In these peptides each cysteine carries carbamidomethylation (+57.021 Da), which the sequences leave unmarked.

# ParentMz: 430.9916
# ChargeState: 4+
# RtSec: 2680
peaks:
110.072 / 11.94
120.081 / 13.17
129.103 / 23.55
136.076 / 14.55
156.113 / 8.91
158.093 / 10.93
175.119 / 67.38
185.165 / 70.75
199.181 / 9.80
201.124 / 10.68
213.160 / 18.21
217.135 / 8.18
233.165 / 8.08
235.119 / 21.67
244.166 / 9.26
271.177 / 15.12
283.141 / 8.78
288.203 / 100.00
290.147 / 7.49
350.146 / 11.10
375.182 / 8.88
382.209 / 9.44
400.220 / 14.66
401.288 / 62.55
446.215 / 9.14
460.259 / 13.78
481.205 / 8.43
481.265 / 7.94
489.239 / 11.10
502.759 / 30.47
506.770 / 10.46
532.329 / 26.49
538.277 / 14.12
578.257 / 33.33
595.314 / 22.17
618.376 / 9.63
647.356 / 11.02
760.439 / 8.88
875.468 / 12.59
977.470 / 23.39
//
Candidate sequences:
1. LVGDKVPHDLDMLLR, confident
Molecular formula: C76H129N21O22S
Calculated monoisotopic mass: 1719.9342 Da
Precursor mass error: +1.8 ppm
Bonds covered: 9 of 14
Protein: Phospholipid transfer protein (PLTP, P55058)
Residues: 290-304
Taxon: Homo sapiens
Stretches of unproven order: L1-V2, G3-P7
Ions assigned:
immonium H: 110.072
y1-NH3: 158.093
y1: 175.119
a2: 185.165
b2: 213.160
PH internal: 235.119
y2-NH3: 271.177
y2: 288.203
PHD internal: 350.146
VGDK internal: 400.220
y3: 401.288
HDLD internal: 481.205
b9++: 481.265
y8++: 506.770
y4: 532.329
PHDLD internal: 578.257
b11++: 595.314
y5: 647.356
y6: 760.439
y7: 875.468

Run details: The biological material was derived from Homo sapiens. Peptides were fragmented with HCD.